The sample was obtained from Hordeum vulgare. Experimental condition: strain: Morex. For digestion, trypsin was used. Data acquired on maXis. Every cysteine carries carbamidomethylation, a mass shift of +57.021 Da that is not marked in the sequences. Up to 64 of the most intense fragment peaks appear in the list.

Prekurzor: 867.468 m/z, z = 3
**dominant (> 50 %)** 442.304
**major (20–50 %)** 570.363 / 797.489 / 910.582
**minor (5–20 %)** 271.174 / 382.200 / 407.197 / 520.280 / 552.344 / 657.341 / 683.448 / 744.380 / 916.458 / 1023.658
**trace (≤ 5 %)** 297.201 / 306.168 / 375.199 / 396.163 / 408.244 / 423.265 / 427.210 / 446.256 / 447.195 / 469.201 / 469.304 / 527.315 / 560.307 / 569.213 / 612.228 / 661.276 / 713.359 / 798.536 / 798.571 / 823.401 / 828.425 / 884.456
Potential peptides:
1) KYDLHSTAPFQSSDILNLQPVVK (0.99)
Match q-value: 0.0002; Observed mass: 2599.382 Da; Order not fixed by the main ion series: K1-D3, T7-A8, P9-D14, P20-K23
Peak identities: 442.304 y4 | 570.363 y5 +Q | 683.448 y6 +L | 797.489 y7 +N | 910.582 y8 +L | 1023.658 y9 +I | 407.197 b3 +KYD | 520.280 b4 +L | 657.341 b5 +H | 744.380 b6 +S | 916.458 b8 +TA